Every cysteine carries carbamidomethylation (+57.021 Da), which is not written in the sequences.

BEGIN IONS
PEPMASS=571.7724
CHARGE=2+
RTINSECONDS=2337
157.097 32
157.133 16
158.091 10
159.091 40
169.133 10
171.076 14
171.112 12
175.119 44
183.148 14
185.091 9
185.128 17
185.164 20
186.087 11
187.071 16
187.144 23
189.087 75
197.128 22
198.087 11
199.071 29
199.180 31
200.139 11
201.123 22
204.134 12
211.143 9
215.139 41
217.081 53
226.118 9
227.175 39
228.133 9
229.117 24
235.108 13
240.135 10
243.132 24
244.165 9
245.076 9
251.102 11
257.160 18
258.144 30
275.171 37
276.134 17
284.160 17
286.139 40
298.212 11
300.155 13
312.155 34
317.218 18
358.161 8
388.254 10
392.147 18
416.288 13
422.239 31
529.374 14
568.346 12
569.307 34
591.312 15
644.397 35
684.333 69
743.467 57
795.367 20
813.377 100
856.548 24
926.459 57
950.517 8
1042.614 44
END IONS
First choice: DTLEDFFQK, probability 0.99
PTMs: none
Chemical formula: C52H75N11O18
Calculated mass: 1141.5292 Da
Precursor mass error: +1.0 ppm
Bond coverage: 6 of 8
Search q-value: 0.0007
Order taken from the database: D1-T2, Q8-K9
Peak annotations:
- y2, 275.171
- y3, 422.239
- y4, 569.307
- y5, 684.333
- y6, 813.377
- y7, 926.459
- b2, 217.081
- y2-18, 257.160
- y2-17, 258.144
- y6-18, 795.367
- b2-18, 199.071
- b3-18, 312.155
- a2, 189.087
- LED internal, 358.161
- EDF internal, 392.147
Likely co-fragmented peptide: VGEIVDIVGLK/2 at m/z 571.34, with b2 157.097, b3 286.139, y3 317.218, y4 416.288, y6 644.397, y7 743.467, y8 856.548, y10 1042.614

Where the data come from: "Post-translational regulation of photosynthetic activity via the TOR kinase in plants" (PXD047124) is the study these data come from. In terms of species, the sample is from Nicotiana benthamiana. The sample: material: leaf; treatment: biotin labelling; time: 2 h; extract: streptavidin enrichment of biotinylated proteins. Digestion of the proteins employed trypsin. Tandem mass spectra were obtained on Q Exactive by means of HCD fragmentation.